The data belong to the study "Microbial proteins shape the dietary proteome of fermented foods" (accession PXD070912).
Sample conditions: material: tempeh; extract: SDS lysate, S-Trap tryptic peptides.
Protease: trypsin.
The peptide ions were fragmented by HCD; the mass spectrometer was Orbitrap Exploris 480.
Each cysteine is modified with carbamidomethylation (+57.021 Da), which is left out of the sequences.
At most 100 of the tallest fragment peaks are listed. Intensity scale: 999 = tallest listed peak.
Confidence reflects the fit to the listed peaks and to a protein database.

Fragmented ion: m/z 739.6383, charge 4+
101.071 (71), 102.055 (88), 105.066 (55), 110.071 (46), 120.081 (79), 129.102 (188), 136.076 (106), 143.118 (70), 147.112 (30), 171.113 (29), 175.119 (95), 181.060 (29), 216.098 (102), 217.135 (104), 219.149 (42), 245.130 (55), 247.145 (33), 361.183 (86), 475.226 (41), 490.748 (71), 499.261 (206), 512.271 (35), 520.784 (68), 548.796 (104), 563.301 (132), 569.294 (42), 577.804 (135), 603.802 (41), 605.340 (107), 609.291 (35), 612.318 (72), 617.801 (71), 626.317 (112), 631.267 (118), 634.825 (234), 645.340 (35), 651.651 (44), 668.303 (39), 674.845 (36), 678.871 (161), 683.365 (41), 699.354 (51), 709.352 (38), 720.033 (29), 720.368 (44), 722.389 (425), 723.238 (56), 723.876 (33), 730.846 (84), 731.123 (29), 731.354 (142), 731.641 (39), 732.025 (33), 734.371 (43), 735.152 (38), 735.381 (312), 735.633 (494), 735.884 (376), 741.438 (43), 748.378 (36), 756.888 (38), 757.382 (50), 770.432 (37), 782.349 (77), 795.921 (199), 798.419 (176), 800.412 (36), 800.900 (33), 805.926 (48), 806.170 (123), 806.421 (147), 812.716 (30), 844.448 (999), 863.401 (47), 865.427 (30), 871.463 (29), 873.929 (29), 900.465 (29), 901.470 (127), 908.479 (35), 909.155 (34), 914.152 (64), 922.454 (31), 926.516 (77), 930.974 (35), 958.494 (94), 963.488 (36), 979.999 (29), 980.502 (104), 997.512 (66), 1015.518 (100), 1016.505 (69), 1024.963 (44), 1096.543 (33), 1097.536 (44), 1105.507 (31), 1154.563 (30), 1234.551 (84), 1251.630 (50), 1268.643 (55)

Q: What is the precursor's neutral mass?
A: 2954.524 Da, obtained as 4 × (m/z − 1.00728).

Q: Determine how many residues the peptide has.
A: Residues: 25.

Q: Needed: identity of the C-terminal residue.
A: The residue is arginine (R).

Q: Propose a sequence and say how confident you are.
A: SQQARQVKNNNPFSFLVPPQESQRR (confidence 99%)

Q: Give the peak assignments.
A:
  101.071 Q immonium
  102.055 E immonium
  120.081 F immonium
  175.119 y1
  216.098 b2
  217.135 internal PF-CO
  245.130 internal PF
  490.748 y8-NH3 2+
  499.261 y8 2+
  512.271 b9-NH3 2+
  520.784 b9 2+
  548.796 y9 2+
  563.301 y14 3+
  569.294 b10-NH3 2+
  577.804 b10 2+
  605.340 y10 2+
  626.317 b11-NH3 2+
  634.825 b11 2+
  674.845 b12-NH3 2+
  678.871 y11 2+
  699.354 b6
  722.389 y12 2+
  735.381 p-NH3 4+
  735.633 p-NH3 4+ 13C
  735.884 p-NH3 4+ 13C2
  748.378 b13-NH3 2+
  756.888 b13 2+
  795.921 y13 2+
  798.419 b7
  844.448 y14 2+
  865.427 b15-NH3 2+
  871.463 y22 3+
  873.929 b15 2+
  900.465 y7
  901.470 y15 2+
  914.152 y23 3+
  926.516 b8
  958.494 y16 2+
  997.512 y8
  1015.518 y17 2+
  1268.643 b11

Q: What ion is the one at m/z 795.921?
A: The ion observed at m/z 795.921 is y13 2+. It represents the last 13 residues (FSFLVPPQESQRR), charge 2+.

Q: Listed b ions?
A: b2, b6, b7, b8, b9, b10, b11, b13 and b15.